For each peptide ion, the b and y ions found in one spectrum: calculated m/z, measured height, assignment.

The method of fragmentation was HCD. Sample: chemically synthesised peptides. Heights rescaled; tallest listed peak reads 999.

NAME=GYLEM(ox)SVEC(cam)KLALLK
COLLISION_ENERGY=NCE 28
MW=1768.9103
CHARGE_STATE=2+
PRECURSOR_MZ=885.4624
#1 m/z: 775.420, h: 999, label: y(13)++
#2 m/z: 974.570, h: 898, label: y(8)+
#3 m/z: 260.197, h: 870, label: y(2)+
#4 m/z: 1160.671, h: 817, label: y(10)+
#5 m/z: 718.878, h: 784, label: y(12)++
#6 m/z: 654.357, h: 663, label: y(11)++
#7 m/z: 334.176, h: 618, label: b(3)+
#8 m/z: 147.113, h: 535, label: y(1)+
#9 m/z: 221.092, h: 527, label: b(2)+
#10 m/z: 373.281, h: 475, label: y(3)+
#11 m/z: 1307.706, h: 451, label: y(11)+
#12 m/z: 444.318, h: 449, label: y(4)+
#13 m/z: 845.528, h: 442, label: y(7)+
#14 m/z: 1073.639, h: 380, label: y(9)+
#15 m/z: 463.219, h: 341, label: b(4)+
#16 m/z: 699.326, h: 326, label: b(12)++
#17 m/z: 1436.749, h: 305, label: y(12)+
#18 m/z: 1397.644, h: 287, label: b(12)+
#19 m/z: 1510.728, h: 279, label: b(13)+
#20 m/z: 557.402, h: 262, label: y(5)+
#21 m/z: 755.868, h: 186, label: b(13)++
#22 m/z: 610.254, h: 182, label: b(5)+
#23 m/z: 685.497, h: 172, label: y(6)+
#24 m/z: 1326.607, h: 120, label: b(11)+
#25 m/z: 856.952, h: 111, label: y(14)++
#26 m/z: 796.355, h: 111, label: b(7)+
#27 m/z: 925.397, h: 108, label: b(8)+
#28 m/z: 812.410, h: 102, label: b(14)++
#29 m/z: 1623.812, h: 101, label: b(14)+
#30 m/z: 697.286, h: 95, label: b(6)+
#31 m/z: 1213.523, h: 89, label: b(10)+
#32 m/z: 663.807, h: 73, label: b(11)++
#33 m/z: 1085.428, h: 33, label: b(9)+
#34 m/z: 607.265, h: 26, label: b(10)++
#35 m/z: 580.839, h: 25, label: y(10)++
#36 m/z: 1549.833, h: 23, label: y(13)+
END

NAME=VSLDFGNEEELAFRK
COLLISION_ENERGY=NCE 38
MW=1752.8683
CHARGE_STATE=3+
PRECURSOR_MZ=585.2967
#1 m/z: 147.113, h: 999, label: y(1)+
#2 m/z: 187.108, h: 773, label: b(2)+
#3 m/z: 521.319, h: 735, label: y(4)+
#4 m/z: 1192.596, h: 665, label: y(10)+
#5 m/z: 892.489, h: 602, label: y(7)+
#6 m/z: 634.404, h: 549, label: y(5)+
#7 m/z: 763.446, h: 483, label: y(6)+
#8 m/z: 670.336, h: 477, label: y(11)++
#9 m/z: 596.801, h: 357, label: y(10)++
#10 m/z: 1021.531, h: 329, label: y(8)+
#11 m/z: 450.282, h: 292, label: y(3)+
#12 m/z: 261.163, h: 264, label: y(4)++
#13 m/z: 303.214, h: 227, label: y(2)+
#14 m/z: 511.269, h: 219, label: y(8)++
#15 m/z: 1454.691, h: 206, label: y(12)+
#16 m/z: 568.291, h: 201, label: y(9)++
#17 m/z: 727.849, h: 199, label: y(12)++
#18 m/z: 1135.574, h: 197, label: y(9)+
END

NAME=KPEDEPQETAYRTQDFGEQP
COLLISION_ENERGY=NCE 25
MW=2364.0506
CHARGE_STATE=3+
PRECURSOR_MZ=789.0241
#1 m/z: 1125.501, h: 999, label: b(19)++
#2 m/z: 1125.506, h: 999, label: b(10)+
#3 m/z: 1061.472, h: 736, label: b(18)++
#4 m/z: 116.071, h: 674, label: y(1)+
#5 m/z: 894.905, h: 389, label: b(15)++
#6 m/z: 996.950, h: 385, label: b(17)++
#7 m/z: 968.440, h: 375, label: b(16)++
#8 m/z: 837.392, h: 161, label: b(14)++
#9 m/z: 599.267, h: 122, label: b(5)+
#10 m/z: 722.839, h: 106, label: b(12)++
#11 m/z: 1070.459, h: 94, label: y(18)++
#12 m/z: 244.129, h: 61, label: y(2)+
#13 m/z: 477.214, h: 58, label: b(8)++
#14 m/z: 470.225, h: 57, label: b(4)+
#15 m/z: 226.155, h: 57, label: b(2)+
#16 m/z: 953.421, h: 45, label: b(8)+
#17 m/z: 527.738, h: 43, label: b(9)++
#18 m/z: 824.378, h: 42, label: b(7)+
#19 m/z: 773.363, h: 39, label: b(13)++
#20 m/z: 563.257, h: 34, label: b(10)++
#21 m/z: 696.320, h: 22, label: b(6)+
#22 m/z: 430.193, h: 14, label: y(4)+
#23 m/z: 355.198, h: 14, label: b(3)+
#24 m/z: 412.693, h: 14, label: b(7)++
END

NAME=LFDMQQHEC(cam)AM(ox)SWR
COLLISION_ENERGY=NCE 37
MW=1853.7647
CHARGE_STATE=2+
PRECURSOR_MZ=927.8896
#1 m/z: 376.187, h: 999, label: b(3)+
#2 m/z: 1029.446, h: 355, label: b(8)+
#3 m/z: 175.119, h: 267, label: y(1)+
#4 m/z: 261.160, h: 246, label: b(2)+
#5 m/z: 448.230, h: 211, label: y(3)+
#6 m/z: 955.376, h: 198, label: y(7)+
#7 m/z: 1092.435, h: 195, label: y(8)+
#8 m/z: 361.198, h: 180, label: y(2)+
#9 m/z: 826.333, h: 162, label: y(6)+
#10 m/z: 763.344, h: 151, label: b(6)+
#11 m/z: 546.721, h: 126, label: y(8)++
#12 m/z: 740.300, h: 93, label: y(11)++
#13 m/z: 666.303, h: 89, label: y(5)+
#14 m/z: 507.227, h: 88, label: b(4)+
#15 m/z: 900.403, h: 74, label: b(7)+
#16 m/z: 635.286, h: 42, label: b(5)+
#17 m/z: 595.266, h: 36, label: y(4)+
#18 m/z: 871.348, h: 34, label: y(13)++
END

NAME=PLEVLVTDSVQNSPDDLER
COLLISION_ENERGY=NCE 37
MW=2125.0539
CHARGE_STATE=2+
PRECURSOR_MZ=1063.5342
#1 m/z: 340.187, h: 999, label: b(3)+
#2 m/z: 175.119, h: 577, label: y(1)+
#3 m/z: 211.144, h: 559, label: b(2)+
#4 m/z: 439.255, h: 555, label: b(4)+
#5 m/z: 417.246, h: 436, label: y(3)+
#6 m/z: 1259.586, h: 320, label: y(11)+
#7 m/z: 532.273, h: 305, label: y(4)+
#8 m/z: 552.339, h: 241, label: b(5)+
#9 m/z: 744.352, h: 229, label: y(6)+
#10 m/z: 1475.661, h: 212, label: y(13)+
#11 m/z: 1574.729, h: 137, label: y(14)+
#12 m/z: 1687.813, h: 137, label: y(15)+
#13 m/z: 1073.486, h: 102, label: y(9)+
END

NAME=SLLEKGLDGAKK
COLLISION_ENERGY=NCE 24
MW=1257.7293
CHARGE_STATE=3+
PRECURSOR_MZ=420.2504
#1 m/z: 529.814, h: 999, label: y(10)++
#2 m/z: 201.123, h: 190, label: b(2)+
#3 m/z: 473.272, h: 93, label: y(9)++
#4 m/z: 408.751, h: 67, label: y(8)++
#5 m/z: 147.113, h: 51, label: y(1)+
#6 m/z: 586.356, h: 47, label: y(11)++
#7 m/z: 688.399, h: 38, label: y(7)+
#8 m/z: 816.494, h: 33, label: y(8)+
#9 m/z: 518.293, h: 25, label: y(5)+
#10 m/z: 403.266, h: 19, label: y(4)+
END

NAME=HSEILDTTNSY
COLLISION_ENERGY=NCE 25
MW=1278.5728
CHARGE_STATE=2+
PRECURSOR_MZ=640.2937
#1 m/z: 269.113, h: 999, label: y(2)+
#2 m/z: 549.757, h: 925, label: b(10)++
#3 m/z: 695.336, h: 766, label: b(6)+
#4 m/z: 1011.474, h: 740, label: b(9)+
#5 m/z: 897.431, h: 632, label: b(8)+
#6 m/z: 796.384, h: 601, label: b(7)+
#7 m/z: 580.309, h: 581, label: b(5)+
#8 m/z: 182.081, h: 558, label: y(1)+
#9 m/z: 467.225, h: 373, label: b(4)+
#10 m/z: 1098.506, h: 341, label: b(10)+
#11 m/z: 383.156, h: 188, label: y(3)+
#12 m/z: 225.098, h: 141, label: b(2)+
#13 m/z: 354.141, h: 116, label: b(3)+
#14 m/z: 398.695, h: 86, label: b(7)++
#15 m/z: 585.251, h: 66, label: y(5)+
#16 m/z: 484.204, h: 66, label: y(4)+
#17 m/z: 449.219, h: 46, label: b(8)++
#18 m/z: 700.278, h: 41, label: y(6)+
#19 m/z: 506.241, h: 34, label: b(9)++
#20 m/z: 813.362, h: 33, label: y(7)+
#21 m/z: 348.172, h: 30, label: b(6)++
#22 m/z: 290.658, h: 21, label: b(5)++
END

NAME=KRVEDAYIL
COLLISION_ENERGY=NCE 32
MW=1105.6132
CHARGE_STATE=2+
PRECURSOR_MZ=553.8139
#1 m/z: 862.442, h: 999, label: b(7)+
#2 m/z: 699.378, h: 258, label: b(6)+
#3 m/z: 431.725, h: 217, label: b(7)++
#4 m/z: 628.341, h: 156, label: b(5)+
#5 m/z: 245.186, h: 146, label: y(2)+
#6 m/z: 975.526, h: 119, label: b(8)+
#7 m/z: 132.102, h: 90, label: y(1)+
#8 m/z: 488.267, h: 44, label: b(8)++
#9 m/z: 350.193, h: 42, label: b(6)++
#10 m/z: 513.314, h: 41, label: b(4)+
#11 m/z: 314.674, h: 10, label: b(5)++
#12 m/z: 285.203, h: 10, label: b(2)+
#13 m/z: 384.272, h: 5, label: b(3)+
#14 m/z: 978.525, h: 4, label: y(8)+
END

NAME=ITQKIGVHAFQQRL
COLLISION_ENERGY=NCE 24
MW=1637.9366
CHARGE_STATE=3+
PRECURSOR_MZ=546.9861
#1 m/z: 763.434, h: 999, label: y(13)++
#2 m/z: 712.910, h: 900, label: y(12)++
#3 m/z: 648.880, h: 647, label: y(11)++
#4 m/z: 584.833, h: 500, label: y(10)++
#5 m/z: 762.426, h: 412, label: y(6)+
#6 m/z: 439.266, h: 363, label: b(8)++
#7 m/z: 691.389, h: 360, label: y(5)+
#8 m/z: 215.139, h: 343, label: b(2)+
#9 m/z: 528.291, h: 315, label: y(9)++
#10 m/z: 474.785, h: 250, label: b(9)++
#11 m/z: 450.246, h: 244, label: y(7)++
#12 m/z: 544.320, h: 174, label: y(4)+
#13 m/z: 740.466, h: 80, label: b(7)+
#14 m/z: 548.319, h: 79, label: b(10)++
#15 m/z: 899.485, h: 62, label: y(7)+
#16 m/z: 471.293, h: 60, label: b(4)+
#17 m/z: 416.262, h: 56, label: y(3)+
#18 m/z: 584.377, h: 47, label: b(5)+
#19 m/z: 381.716, h: 38, label: y(6)++
#20 m/z: 343.198, h: 33, label: b(3)+
#21 m/z: 754.428, h: 32, label: b(13)++
#22 m/z: 612.348, h: 32, label: b(11)++
#23 m/z: 1055.574, h: 31, label: y(9)+
#24 m/z: 288.203, h: 25, label: y(2)+
#25 m/z: 499.780, h: 23, label: y(8)++
#26 m/z: 132.102, h: 23, label: y(1)+
#27 m/z: 877.525, h: 23, label: b(8)+
#28 m/z: 641.398, h: 20, label: b(6)+
#29 m/z: 1168.659, h: 19, label: y(10)+
END

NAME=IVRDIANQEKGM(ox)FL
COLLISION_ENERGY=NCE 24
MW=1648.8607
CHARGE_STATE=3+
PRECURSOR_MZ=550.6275
#1 m/z: 686.356, h: 999, label: b(12)++
#2 m/z: 759.890, h: 875, label: b(13)++
#3 m/z: 668.409, h: 353, label: b(6)+
#4 m/z: 132.102, h: 335, label: y(1)+
#5 m/z: 279.170, h: 291, label: y(2)+
#6 m/z: 740.365, h: 207, label: y(6)+
#7 m/z: 597.372, h: 175, label: b(5)+
#8 m/z: 782.452, h: 156, label: b(7)+
#9 m/z: 611.322, h: 111, label: y(5)+
#10 m/z: 1039.553, h: 89, label: b(9)+
#11 m/z: 868.423, h: 82, label: y(7)+
#12 m/z: 612.838, h: 81, label: b(11)++
#13 m/z: 768.896, h: 80, label: y(13)++
#14 m/z: 455.759, h: 75, label: b(8)++
#15 m/z: 910.510, h: 72, label: b(8)+
#16 m/z: 719.361, h: 72, label: y(12)++
#17 m/z: 391.730, h: 69, label: b(7)++
#18 m/z: 491.737, h: 65, label: y(8)++
#19 m/z: 484.288, h: 57, label: b(4)+
#20 m/z: 982.466, h: 52, label: y(8)+
#21 m/z: 434.715, h: 37, label: y(7)++
#22 m/z: 334.708, h: 36, label: b(6)++
#23 m/z: 426.206, h: 34, label: y(3)+
#24 m/z: 213.160, h: 30, label: b(2)+
#25 m/z: 483.227, h: 30, label: y(4)+
#26 m/z: 520.280, h: 29, label: b(9)++
#27 m/z: 369.261, h: 21, label: b(3)+
#28 m/z: 242.648, h: 17, label: b(4)++
#29 m/z: 584.328, h: 12, label: b(10)++
#30 m/z: 299.190, h: 12, label: b(5)++
END

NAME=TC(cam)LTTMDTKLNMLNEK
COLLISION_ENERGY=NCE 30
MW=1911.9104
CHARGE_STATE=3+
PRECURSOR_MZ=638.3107
#1 m/z: 826.423, h: 999, label: y(14)++
#2 m/z: 769.881, h: 960, label: y(13)++
#3 m/z: 262.086, h: 706, label: b(2)+
#4 m/z: 719.357, h: 420, label: y(12)++
#5 m/z: 861.450, h: 269, label: y(7)+
#6 m/z: 545.800, h: 254, label: y(9)++
#7 m/z: 748.366, h: 191, label: y(6)+
#8 m/z: 668.834, h: 182, label: y(11)++
#9 m/z: 906.439, h: 152, label: y(15)++
#10 m/z: 390.198, h: 134, label: y(3)+
#11 m/z: 1205.620, h: 124, label: y(10)+
#12 m/z: 375.170, h: 123, label: b(3)+
#13 m/z: 989.545, h: 100, label: y(8)+
#14 m/z: 1090.593, h: 98, label: y(9)+
#15 m/z: 603.313, h: 96, label: y(10)++
#16 m/z: 147.113, h: 84, label: y(1)+
#17 m/z: 634.323, h: 81, label: y(5)+
#18 m/z: 503.282, h: 62, label: y(4)+
#19 m/z: 1336.660, h: 61, label: y(11)+
#20 m/z: 495.276, h: 46, label: y(8)++
#21 m/z: 276.155, h: 42, label: y(2)+
#22 m/z: 476.217, h: 24, label: b(4)+
#23 m/z: 1437.708, h: 19, label: y(12)+
END

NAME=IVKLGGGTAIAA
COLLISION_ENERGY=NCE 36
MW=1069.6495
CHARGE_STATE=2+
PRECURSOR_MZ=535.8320
#1 m/z: 797.488, h: 999, label: b(9)+
#2 m/z: 161.092, h: 877, label: y(2)+
#3 m/z: 726.451, h: 229, label: b(8)+
#4 m/z: 213.160, h: 189, label: b(2)+
#5 m/z: 858.504, h: 171, label: y(10)+
#6 m/z: 910.572, h: 118, label: b(10)+
#7 m/z: 363.729, h: 86, label: b(8)++
#8 m/z: 454.339, h: 84, label: b(4)+
#9 m/z: 399.248, h: 66, label: b(9)++
#10 m/z: 625.403, h: 53, label: b(7)+
#11 m/z: 341.255, h: 44, label: b(3)+
#12 m/z: 345.213, h: 34, label: y(4)+
END

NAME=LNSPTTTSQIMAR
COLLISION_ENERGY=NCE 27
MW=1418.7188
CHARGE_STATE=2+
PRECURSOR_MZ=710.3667
#1 m/z: 553.287, h: 999, label: y(10)++
#2 m/z: 1105.567, h: 819, label: y(10)+
#3 m/z: 596.803, h: 674, label: y(11)++
#4 m/z: 228.134, h: 453, label: b(2)+
#5 m/z: 1192.599, h: 385, label: y(11)+
#6 m/z: 806.419, h: 349, label: y(7)+
#7 m/z: 907.467, h: 335, label: y(8)+
#8 m/z: 705.371, h: 311, label: y(6)+
#9 m/z: 315.166, h: 279, label: b(3)+
#10 m/z: 1008.514, h: 239, label: y(9)+
#11 m/z: 377.197, h: 155, label: y(3)+
#12 m/z: 618.339, h: 94, label: y(5)+
#13 m/z: 490.281, h: 93, label: y(4)+
#14 m/z: 246.156, h: 91, label: y(2)+
#15 m/z: 175.119, h: 53, label: y(1)+
#16 m/z: 653.825, h: 30, label: y(12)++
#17 m/z: 1306.642, h: 26, label: y(12)+
#18 m/z: 1174.577, h: 24, label: b(11)+
#19 m/z: 504.761, h: 21, label: y(9)++
#20 m/z: 715.362, h: 19, label: b(7)+
#21 m/z: 513.267, h: 17, label: b(5)+
#22 m/z: 614.314, h: 15, label: b(6)+
#23 m/z: 454.237, h: 13, label: y(8)++
#24 m/z: 1043.537, h: 13, label: b(10)+
#25 m/z: 412.219, h: 12, label: b(4)+
#26 m/z: 930.453, h: 8, label: b(9)+
END